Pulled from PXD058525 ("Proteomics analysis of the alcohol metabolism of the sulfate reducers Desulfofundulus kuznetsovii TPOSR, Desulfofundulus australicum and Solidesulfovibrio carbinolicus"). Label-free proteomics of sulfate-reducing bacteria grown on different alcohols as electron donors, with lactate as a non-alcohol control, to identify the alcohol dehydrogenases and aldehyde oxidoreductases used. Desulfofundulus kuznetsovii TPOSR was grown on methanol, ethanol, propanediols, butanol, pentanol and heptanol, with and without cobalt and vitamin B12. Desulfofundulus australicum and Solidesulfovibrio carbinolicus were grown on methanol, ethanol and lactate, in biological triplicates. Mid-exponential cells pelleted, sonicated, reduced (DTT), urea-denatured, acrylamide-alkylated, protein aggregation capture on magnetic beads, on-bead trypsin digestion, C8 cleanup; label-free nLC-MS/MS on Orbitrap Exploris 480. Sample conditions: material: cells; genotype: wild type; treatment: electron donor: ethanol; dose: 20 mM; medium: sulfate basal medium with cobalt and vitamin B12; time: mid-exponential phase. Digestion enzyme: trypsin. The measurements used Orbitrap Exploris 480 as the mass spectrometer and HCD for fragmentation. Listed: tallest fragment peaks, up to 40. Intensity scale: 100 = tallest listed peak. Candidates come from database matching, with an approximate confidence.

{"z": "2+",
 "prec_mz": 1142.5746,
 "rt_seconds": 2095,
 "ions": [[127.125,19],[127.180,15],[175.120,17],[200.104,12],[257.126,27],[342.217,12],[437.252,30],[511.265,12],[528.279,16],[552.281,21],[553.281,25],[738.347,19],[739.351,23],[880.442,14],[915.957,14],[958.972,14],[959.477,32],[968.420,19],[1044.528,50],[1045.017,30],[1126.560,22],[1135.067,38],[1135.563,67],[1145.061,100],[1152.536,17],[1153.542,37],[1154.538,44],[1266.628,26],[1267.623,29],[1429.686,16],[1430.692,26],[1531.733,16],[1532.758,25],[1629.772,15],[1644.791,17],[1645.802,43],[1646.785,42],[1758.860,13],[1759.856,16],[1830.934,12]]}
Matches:
1. AQGLSAINTYLGKNDADDYVR [good, 90%]
Precursor error: +9.4 ppm; Explained intensity: 15%; Cleavages seen: 8 of 20; Protein: Adenylyl-sulfate reductase subunit alpha (aprA, A0A4P6HRV0); Residues: 71-91; Order not fixed by the main ion series: A1-Q2, L4-A6, I7-L11, G12-D15, A16-D17, Y19-V20
Fragment assignments: y1 = 175.120; b2 = 200.104; b3 = 257.126; y3 = 437.252; b6 = 528.279; y4 = 552.281; y6 = 738.347; y10 = 1152.536